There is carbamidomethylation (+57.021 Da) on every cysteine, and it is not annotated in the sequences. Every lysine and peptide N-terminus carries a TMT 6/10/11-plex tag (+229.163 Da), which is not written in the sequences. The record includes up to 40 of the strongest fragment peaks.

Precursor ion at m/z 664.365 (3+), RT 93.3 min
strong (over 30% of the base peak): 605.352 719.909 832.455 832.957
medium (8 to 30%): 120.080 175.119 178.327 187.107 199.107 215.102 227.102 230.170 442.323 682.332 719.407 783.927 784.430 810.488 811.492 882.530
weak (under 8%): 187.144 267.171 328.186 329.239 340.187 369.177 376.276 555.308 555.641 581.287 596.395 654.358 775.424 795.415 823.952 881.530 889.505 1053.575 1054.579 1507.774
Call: DPDPWTPAALIPEALR (high)
Modified residues: only the fixed ones; Organism: Homo sapiens; Order not shown by the fragments: D3-A8, L10-L15
Marked peaks: y1 = 175.119, y7 = 811.492, y8 = 882.530, y14(2+) = 775.424, y15(2+) = 823.952, tag ion = 230.170

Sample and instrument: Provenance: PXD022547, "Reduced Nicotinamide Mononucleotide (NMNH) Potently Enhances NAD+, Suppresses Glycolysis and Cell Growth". Organism: Homo sapiens. Conditions of this sample: material: cultured cells. The protease here was trypsin. The fragmentation method was HCD, and the measurements were made on Orbitrap Fusion Lumos.